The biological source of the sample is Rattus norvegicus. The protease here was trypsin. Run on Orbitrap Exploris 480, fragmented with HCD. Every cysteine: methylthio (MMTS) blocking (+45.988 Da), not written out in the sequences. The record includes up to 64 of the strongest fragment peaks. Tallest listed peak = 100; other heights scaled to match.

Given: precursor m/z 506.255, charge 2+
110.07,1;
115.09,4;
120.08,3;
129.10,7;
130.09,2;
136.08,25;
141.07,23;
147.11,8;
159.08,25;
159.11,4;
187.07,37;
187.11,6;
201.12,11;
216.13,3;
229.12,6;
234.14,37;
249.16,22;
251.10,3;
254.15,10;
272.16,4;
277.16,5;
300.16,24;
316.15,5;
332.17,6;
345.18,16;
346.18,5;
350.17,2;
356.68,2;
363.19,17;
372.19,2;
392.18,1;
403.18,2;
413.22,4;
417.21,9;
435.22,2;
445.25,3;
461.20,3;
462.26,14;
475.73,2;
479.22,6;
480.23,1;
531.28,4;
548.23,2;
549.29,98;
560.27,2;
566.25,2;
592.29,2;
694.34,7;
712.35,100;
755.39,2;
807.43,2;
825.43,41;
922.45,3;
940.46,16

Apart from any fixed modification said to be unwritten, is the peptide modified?
No modifications to list.

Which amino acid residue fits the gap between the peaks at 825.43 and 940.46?
The gap amounts to 115.03; the matching residue is aspartate (D) at residue mass 115.03.

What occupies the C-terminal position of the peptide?
K, that is, lysine.

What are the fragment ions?
147.11 (y1 +K); 234.14 (y2 +S); 363.19 (y3 +E); 462.26 (y4 +V); 549.29 (y5 +S); 712.35 (y6 +Y); 356.68 (y6(2+)); 825.43 (y7 +L); 413.22 (y7(2+)); 940.46 (y8 +D); 187.07 (b2 +AD); 300.16 (b3 +L); 129.10 (y1-18); 130.09 (y1-17); 216.13 (y2-18); 345.18 (y3-18); 531.28 (y5-18); 694.34 (y6-18); 807.43 (y7-18); 922.45 (y8-18); 159.08 (a2); 272.16 (a3); 159.11 (internal-SV-28); 187.11 (internal-SV); 201.12 (internal-DL-28); 229.12 (internal-DL); 249.16 (internal-LY-28); 251.10 (internal-YS); 277.16 (internal-LY); 316.15 (internal-SVE); 350.17 (internal-YSV); 392.18 (internal-DLY); 403.18 (internal-SVES); 479.22 (internal-DLYS); 136.08 (Y immonium)

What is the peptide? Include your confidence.
ADLYSVESK
Estimated probability: 0.99

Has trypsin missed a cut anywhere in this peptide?
Missed sites: 0.

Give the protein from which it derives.
Omega-amidase NIT2 (Nit2, Q497B0), residues 266 to 274.

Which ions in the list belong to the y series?
y1, y2, y3, y4, y5, y6, y7 and y8.

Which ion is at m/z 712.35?
That peak, m/z 712.35, is y6: the last 6 residues (YSVESK), charge 1+.